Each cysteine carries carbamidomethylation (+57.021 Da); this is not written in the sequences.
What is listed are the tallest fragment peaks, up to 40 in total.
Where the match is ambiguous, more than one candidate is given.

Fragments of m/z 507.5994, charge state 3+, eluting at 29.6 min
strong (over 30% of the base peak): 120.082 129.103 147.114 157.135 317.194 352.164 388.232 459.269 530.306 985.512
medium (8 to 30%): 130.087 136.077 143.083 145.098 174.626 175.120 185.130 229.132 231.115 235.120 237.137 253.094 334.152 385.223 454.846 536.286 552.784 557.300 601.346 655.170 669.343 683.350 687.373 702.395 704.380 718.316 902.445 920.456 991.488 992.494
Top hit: AIDVHPADTAAAAAAR, 99%
Mods: none | Molecular formula: C64H105N21O22 | Share of listed intensity explained: 73% | Bond coverage: 10 of 15 | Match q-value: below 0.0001 | Protein: LOW QUALITY PROTEIN: myosin-I heavy chain-like (LOC113506694, A0A7E5WYR6) | Organism: Trichoplusia ni | Neutral mass: 1519.776 Da
Matched peaks: 175.120 (y1), 317.194 (y3), 388.232 (y4), 459.269 (y5), 530.306 (y6), 601.346 (y7), 702.395 (y8), 985.512 (y11), 185.130 (b2), 536.286 (b5), 704.380 (b7), 920.456 (b9), 991.488 (b10), 229.132 (y2-NH3), 552.784 (y12-H2O²⁺), 902.445 (b9-H2O), 157.135 (a2), 143.083 (AA internal), 235.120 (HP internal), 237.137 (VH internal), 352.164 (DVH internal), 992.494 (b10+i)

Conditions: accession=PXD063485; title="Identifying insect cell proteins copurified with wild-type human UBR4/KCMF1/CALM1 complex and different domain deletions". Species of origin: Trichoplusia ni. Recorded for this sample: strain: High Five cells; material: purified recombinant human UBR4/KCMF1/CALM1 complex with copurified insect proteins; extract: HisTrap affinity and size-exclusion purification. The proteins were cleaved with trypsin. Precursors were fragmented using HCD; instrument: Orbitrap Exploris 480.